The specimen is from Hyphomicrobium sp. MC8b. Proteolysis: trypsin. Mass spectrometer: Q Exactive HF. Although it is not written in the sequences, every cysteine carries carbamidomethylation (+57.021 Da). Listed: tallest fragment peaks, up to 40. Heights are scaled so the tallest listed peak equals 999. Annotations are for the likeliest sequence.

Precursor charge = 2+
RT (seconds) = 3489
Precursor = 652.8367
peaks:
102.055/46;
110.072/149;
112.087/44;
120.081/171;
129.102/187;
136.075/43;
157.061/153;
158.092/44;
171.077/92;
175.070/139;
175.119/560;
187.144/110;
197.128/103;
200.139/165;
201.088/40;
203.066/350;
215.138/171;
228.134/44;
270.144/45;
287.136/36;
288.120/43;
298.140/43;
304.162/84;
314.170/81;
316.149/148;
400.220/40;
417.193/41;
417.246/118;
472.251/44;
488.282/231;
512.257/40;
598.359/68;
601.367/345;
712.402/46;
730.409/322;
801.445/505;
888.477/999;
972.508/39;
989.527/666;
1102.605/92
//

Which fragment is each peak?
- 102.055: immonium E
- 112.087: immonium R-NH3
- 158.092: y1-NH3
- 175.070: a2
- 175.119: y1
- 187.144: int. LT-CO
- 197.128: int. LT-H2O
- 201.088: int. AE
- 203.066: b2
- 215.138: int. LT
- 287.136: y2-NH3
- 288.120: int. SAE
- 298.140: b3-H2O
- 304.162: y2
- 314.170: int. AEL
- 316.149: b3
- 400.220: y3-NH3
- 417.246: y3
- 488.282: y4
- 601.367: y5
- 712.402: y6-H2O
- 730.409: y6
- 801.445: y7
- 888.477: y8
- 972.508: y9-NH3
- 989.527: y9
- 1102.605: y10

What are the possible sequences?
1. SDLTSAELALER (99%)

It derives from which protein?
HlyD family secretion protein (SAMN04488557_2894, A0A1I7NQG3, Hyphomicrobium facile), residues 217 to 228 (other genes whose proteins hold it: 1).

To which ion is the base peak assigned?
The annotation at m/z 888.477 is y8, which stands for the last 8 residues (SAELALER), charge 1+.

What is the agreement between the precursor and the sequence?
A theoretical m/z of 652.8383 puts the error at -2.4 ppm.